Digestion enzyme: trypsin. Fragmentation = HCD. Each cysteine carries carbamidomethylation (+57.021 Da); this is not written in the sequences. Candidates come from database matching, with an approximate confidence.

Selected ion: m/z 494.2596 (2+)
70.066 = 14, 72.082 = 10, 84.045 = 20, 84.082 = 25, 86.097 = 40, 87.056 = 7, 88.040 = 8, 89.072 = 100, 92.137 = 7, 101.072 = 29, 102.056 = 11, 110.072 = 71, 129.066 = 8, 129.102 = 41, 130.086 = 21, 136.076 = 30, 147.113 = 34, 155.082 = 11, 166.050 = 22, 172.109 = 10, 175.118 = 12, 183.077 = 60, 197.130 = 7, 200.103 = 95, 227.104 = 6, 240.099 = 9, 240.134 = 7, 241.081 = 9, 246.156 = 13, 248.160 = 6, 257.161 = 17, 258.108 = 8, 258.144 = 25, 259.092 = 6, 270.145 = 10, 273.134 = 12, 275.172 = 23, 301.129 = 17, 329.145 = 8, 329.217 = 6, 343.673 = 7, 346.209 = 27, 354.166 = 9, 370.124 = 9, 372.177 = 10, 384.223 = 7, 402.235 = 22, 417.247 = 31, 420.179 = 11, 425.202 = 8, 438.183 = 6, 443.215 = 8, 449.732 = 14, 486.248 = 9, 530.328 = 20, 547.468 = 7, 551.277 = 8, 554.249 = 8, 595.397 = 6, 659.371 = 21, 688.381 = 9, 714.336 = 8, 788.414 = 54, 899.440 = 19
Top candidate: AQEELAAQK
Certainty: 99%
Formula: C41H70N12O16
Theoretical neutral mass: 986.5033 Da
Precursor mass error: +1.4 ppm
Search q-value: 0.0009
Peak labels: y1 (147.113) | y2 (275.172) | y3 (346.209) | y4 (417.247) | y5 (530.328) | y6 (659.371) | y7 (788.414) | b2 (200.103) | b3 (329.145) | y1-H2O (129.102) | y1-NH3 (130.086) | y2-H2O (257.161) | y2-NH3 (258.144) | y8-NH3 (899.440) | y8-H2O^2 (449.732) | b2-NH3 (183.077) | b5-NH3 (554.249) | a2 (172.109) | internal QE-H2O (240.099) | internal EE-H2O (241.081) | internal QE (258.108) | internal EE (259.092) | internal EEL-H2O (354.166) | internal EEL (372.177) | internal LAAQ (384.223) | internal EELA (443.215) | immonium E-H2O (84.045) | immonium K-NH3 (84.082) | immonium L/I (86.097) | immonium Q (101.072) | immonium E (102.056)